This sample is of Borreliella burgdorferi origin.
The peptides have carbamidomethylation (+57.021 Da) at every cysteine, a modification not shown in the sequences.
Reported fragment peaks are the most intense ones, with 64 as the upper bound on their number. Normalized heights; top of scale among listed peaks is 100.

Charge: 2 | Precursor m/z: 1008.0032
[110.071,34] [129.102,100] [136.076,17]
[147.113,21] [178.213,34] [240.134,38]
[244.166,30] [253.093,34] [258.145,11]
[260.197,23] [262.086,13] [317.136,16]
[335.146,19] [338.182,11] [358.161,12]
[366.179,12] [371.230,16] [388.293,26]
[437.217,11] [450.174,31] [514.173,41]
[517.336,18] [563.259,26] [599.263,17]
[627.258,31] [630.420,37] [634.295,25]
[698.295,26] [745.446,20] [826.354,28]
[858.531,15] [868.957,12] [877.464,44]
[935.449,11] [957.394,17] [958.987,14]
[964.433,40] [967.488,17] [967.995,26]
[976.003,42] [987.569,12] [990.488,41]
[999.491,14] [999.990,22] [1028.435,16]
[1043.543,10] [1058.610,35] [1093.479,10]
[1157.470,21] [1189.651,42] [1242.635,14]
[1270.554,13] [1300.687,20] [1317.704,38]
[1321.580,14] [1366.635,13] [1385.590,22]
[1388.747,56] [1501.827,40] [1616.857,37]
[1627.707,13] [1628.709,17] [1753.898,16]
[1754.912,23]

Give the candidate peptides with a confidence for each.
{"NM[Oxidation]HDLAQMAEIDLEKIK": 0.99}

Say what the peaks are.
147.113: y1
260.197: y2
388.293: y3
517.336: y4
630.420: y5
745.446: y6
858.531: y7
987.569: y8
1058.610: y9
1189.651: y10
1317.704: y11
1388.747: y12
1501.827: y13
1616.857: y14
877.464: y15(2+)
262.086: b2
514.173: b4
627.258: b5
698.295: b6
826.354: b7
957.394: b8
1028.435: b9
1157.470: b10
1270.554: b11
1385.590: b12
1627.707: b14
129.102: y1-18
1300.687: y11-17
868.957: y15-17(2+)
335.146: b3-64
450.174: b4-64
563.259: b5-64
634.295: b6-64
964.433: b9-64
1093.479: b10-64
1321.580: b12-64
599.263: a5
976.003: precursor-64(2+)
999.491: precursor-17(2+)
240.134: internal EK-18
253.093: internal HD
258.145: internal EK
358.161: internal EID
366.179: internal HDL
371.230: internal LEK
437.217: internal HDLA
110.071: Imm-H
999.990: precursor-17(2+) iso1
1628.709: b14 iso1

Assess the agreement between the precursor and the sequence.
The expected m/z is 1008.0005, making the error +2.7 ppm.

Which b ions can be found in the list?
b2, b4, b5, b6, b7, b8, b9, b10, b11, b12 and b14.